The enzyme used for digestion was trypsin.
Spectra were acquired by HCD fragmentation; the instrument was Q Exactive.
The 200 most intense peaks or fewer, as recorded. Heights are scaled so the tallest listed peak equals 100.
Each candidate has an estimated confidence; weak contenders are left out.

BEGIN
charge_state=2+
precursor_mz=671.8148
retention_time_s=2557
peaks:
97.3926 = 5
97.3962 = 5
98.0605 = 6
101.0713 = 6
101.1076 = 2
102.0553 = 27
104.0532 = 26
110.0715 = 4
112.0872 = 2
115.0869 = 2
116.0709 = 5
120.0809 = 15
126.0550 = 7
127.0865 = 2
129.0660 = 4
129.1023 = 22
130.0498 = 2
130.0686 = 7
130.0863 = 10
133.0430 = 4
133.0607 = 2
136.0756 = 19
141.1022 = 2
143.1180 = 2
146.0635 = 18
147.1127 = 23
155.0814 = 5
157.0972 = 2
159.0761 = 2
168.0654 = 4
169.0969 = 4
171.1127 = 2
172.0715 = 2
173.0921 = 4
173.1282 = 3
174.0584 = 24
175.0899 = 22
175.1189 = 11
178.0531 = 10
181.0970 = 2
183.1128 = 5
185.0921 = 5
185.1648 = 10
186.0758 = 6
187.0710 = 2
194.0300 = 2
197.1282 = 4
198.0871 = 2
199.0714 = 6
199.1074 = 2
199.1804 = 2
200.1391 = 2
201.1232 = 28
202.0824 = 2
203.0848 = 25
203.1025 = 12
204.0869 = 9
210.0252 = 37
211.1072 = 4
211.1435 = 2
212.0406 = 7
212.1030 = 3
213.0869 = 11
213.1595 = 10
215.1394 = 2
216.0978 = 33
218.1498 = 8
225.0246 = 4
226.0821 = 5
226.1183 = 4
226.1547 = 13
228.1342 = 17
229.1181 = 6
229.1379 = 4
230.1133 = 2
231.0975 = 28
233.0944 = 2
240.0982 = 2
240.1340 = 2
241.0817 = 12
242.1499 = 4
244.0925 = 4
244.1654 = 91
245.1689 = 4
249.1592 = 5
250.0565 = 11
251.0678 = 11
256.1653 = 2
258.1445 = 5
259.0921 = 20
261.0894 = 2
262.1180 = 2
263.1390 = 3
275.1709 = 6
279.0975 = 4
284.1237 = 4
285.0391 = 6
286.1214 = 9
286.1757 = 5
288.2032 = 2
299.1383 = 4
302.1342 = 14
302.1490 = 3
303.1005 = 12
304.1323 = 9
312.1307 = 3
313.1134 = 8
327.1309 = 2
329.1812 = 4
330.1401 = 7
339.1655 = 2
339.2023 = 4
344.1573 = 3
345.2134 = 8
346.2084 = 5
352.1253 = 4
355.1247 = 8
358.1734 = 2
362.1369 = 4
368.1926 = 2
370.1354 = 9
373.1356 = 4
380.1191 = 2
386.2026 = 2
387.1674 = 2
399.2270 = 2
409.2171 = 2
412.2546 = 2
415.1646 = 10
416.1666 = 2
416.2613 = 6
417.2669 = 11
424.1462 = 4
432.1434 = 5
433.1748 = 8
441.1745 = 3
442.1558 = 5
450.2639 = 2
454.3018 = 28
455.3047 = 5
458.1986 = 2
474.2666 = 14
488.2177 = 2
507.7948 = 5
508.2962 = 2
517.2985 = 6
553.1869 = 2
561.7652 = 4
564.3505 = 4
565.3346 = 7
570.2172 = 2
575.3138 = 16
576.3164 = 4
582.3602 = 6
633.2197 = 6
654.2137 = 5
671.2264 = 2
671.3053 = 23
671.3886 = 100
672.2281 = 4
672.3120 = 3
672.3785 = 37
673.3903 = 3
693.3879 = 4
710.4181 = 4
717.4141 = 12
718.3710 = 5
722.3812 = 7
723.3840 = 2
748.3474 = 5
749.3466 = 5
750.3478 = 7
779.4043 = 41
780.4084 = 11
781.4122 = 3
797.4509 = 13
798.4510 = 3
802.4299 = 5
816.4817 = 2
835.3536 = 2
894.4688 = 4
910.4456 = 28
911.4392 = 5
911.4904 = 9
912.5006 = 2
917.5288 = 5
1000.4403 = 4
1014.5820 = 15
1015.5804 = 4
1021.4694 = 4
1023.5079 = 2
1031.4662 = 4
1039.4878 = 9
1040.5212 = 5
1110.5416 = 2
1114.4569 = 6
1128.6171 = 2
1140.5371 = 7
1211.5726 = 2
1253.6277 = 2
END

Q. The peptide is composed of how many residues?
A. Residue count: 11.

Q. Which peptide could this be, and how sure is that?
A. [+42.0106]-MEENSQQPLPK
Reliability: 90%

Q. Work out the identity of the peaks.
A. 147.1127 = y1 | 244.1654 = y2 | 454.3018 = y4 | 582.3602 = y5 | 710.4181 = y6 | 797.4509 = y7 | 399.2270 = y7(2+) | 911.4904 = y8 | 174.0584 = b1 | 303.1005 = b2 | 432.1434 = b3 | 633.2197 = b5 | 129.1023 = y1-H2O | 130.0863 = y1-NH3 | 226.1547 = y2-H2O | 565.3346 = y5-NH3 | 693.3879 = y6-NH3 | 894.4688 = y8-NH3 | 1023.5079 = y9-NH3 | 146.0635 = a1 | 312.1307 = internal-NSQ-H2O | 330.1401 = internal-NSQ | 339.2023 = internal-QPL | 344.1573 = internal-SQQ | 355.1247 = internal-EEN-H2O | 373.1356 = internal-EEN | 458.1986 = internal-NSQQ | 101.0713 = immonium Q | 101.1076 = immonium K | 102.0553 = immonium E | 104.0532 = immonium M | 245.1689 = y2 iso1 | 455.3047 = y4 iso1 | 798.4510 = y7 iso1 | 912.5006 = y8 iso1

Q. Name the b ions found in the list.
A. b1, b2, b3 and b5.

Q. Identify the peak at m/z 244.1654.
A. It is y2 at m/z 244.1654: the last 2 residues (PK), charge 1+.